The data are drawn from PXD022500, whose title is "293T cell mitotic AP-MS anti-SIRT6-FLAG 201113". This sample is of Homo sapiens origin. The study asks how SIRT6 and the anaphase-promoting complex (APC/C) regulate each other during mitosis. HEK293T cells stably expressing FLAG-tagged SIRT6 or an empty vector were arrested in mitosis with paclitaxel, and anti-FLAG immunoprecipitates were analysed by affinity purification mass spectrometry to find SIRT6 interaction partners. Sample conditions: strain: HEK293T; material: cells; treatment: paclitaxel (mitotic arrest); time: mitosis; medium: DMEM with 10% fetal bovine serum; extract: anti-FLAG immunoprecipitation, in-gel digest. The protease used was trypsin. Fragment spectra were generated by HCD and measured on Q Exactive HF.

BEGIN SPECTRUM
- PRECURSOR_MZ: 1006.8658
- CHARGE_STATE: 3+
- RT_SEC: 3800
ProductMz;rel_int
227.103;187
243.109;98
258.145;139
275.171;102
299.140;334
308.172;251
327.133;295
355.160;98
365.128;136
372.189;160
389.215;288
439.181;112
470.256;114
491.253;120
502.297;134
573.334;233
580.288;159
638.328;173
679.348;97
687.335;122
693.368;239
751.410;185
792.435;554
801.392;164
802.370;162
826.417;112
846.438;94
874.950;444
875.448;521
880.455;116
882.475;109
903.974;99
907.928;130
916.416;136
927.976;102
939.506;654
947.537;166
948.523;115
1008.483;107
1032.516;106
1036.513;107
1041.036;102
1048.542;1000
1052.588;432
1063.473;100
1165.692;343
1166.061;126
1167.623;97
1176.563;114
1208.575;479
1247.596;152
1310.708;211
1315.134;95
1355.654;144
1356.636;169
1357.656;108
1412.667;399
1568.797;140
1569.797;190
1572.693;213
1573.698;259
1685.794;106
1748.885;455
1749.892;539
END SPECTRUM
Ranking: unidentified